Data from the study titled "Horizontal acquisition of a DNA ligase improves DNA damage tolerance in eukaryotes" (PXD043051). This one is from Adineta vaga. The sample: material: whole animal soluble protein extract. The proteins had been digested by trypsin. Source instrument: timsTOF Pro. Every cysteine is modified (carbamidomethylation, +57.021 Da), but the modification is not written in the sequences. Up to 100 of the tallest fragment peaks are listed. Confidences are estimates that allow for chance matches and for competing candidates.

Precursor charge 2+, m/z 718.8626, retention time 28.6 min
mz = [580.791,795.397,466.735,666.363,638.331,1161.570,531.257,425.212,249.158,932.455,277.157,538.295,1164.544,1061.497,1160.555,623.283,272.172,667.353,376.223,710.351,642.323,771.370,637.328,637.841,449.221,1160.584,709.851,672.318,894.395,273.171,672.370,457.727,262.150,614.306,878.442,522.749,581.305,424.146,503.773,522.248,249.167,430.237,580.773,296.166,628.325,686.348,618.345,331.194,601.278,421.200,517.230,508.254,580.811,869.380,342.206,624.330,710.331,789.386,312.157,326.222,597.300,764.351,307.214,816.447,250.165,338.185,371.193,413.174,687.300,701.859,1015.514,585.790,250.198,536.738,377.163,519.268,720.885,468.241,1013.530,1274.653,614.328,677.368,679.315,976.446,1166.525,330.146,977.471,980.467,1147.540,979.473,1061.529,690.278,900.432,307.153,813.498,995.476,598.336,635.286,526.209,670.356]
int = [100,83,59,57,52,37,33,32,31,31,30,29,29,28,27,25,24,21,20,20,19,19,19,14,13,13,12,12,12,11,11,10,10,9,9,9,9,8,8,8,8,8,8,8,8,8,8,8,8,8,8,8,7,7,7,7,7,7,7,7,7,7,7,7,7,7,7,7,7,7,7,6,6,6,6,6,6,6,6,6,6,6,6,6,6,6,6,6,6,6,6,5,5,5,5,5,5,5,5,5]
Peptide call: no reliable match
Precursor neutral mass: 1435.711 Da